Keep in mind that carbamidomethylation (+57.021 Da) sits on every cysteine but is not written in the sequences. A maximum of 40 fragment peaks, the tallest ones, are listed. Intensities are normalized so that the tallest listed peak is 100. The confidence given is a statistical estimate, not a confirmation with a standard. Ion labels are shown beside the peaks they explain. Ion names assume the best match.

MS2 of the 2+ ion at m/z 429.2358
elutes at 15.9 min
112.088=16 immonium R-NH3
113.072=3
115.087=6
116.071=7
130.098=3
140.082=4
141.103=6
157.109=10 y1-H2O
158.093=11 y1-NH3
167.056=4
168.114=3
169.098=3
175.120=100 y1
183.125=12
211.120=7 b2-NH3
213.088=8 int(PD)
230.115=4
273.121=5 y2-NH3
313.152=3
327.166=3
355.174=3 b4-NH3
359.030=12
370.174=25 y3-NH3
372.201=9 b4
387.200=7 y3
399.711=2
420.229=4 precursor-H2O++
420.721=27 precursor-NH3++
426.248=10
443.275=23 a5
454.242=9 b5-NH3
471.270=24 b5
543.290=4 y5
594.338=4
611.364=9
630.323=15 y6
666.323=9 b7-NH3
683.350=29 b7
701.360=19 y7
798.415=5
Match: RASGVPDR
Probability: 0.99
Modified residues: none | Molecular formula: C34H60N14O12 | Cleavages seen: 6 of 7 | Precursor neutral mass: 856.457 Da

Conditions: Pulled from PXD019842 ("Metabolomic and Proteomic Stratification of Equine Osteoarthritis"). Derived from Equus caballus. Recorded for this sample: material: synovial fluid; extract: ProteoMiner depleted. Digestion was done with trypsin. Instrument | Q Exactive.